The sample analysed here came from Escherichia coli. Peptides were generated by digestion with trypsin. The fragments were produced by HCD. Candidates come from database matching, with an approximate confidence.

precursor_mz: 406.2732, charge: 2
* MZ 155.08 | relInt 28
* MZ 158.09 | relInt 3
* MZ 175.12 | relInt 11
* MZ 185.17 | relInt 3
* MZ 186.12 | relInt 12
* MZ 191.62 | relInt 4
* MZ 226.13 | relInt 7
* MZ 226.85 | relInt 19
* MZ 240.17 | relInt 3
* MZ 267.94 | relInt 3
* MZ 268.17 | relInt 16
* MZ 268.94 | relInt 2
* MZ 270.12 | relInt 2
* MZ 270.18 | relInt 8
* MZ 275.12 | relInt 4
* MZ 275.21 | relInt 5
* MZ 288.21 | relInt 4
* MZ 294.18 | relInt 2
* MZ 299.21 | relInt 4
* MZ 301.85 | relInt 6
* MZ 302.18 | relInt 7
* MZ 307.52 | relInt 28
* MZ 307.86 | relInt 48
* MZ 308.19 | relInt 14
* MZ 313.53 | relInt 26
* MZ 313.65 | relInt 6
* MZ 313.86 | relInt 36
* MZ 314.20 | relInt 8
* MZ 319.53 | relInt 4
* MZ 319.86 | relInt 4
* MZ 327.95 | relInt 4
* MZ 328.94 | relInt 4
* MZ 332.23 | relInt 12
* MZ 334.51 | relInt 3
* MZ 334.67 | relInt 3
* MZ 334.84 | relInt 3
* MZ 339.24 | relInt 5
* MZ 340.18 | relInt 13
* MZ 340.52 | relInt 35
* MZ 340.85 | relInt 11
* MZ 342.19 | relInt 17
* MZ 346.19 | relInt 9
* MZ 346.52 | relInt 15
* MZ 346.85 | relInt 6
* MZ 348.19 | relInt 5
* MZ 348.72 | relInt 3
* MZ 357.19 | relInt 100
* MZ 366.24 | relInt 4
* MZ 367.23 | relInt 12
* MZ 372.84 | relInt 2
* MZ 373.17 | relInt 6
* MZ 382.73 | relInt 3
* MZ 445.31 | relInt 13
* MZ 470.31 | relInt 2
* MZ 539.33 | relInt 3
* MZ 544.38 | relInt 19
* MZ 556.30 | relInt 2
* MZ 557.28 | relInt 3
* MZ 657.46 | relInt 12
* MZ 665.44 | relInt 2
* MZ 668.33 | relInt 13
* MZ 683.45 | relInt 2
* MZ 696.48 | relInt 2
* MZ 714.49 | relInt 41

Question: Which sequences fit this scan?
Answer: PGIVIGKK (confidence 0.99)

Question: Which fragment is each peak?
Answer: y7 = 714.49 | b2 = 155.08 | y5 = 544.38 | b3 = 268.17 | y4 = 445.31 | b4 = 367.23 | y3 = 332.23 | y6 = 657.46 | int(GIV) = 270.18 | a4 = 339.24 | y2 = 275.21 | int(IGK) = 299.21 | a3 = 240.17 | b7 = 665.44

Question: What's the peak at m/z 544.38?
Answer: m/z 544.38 is due to y5, that is, the last 5 residues (VIGKK), charge 1+.

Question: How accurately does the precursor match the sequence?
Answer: The mass error is -1.1 ppm, as the calculated m/z is 406.2736.

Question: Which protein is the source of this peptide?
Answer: Small ribosomal subunit protein uS3 (rpsC, P0A7V5), residues 73 to 80.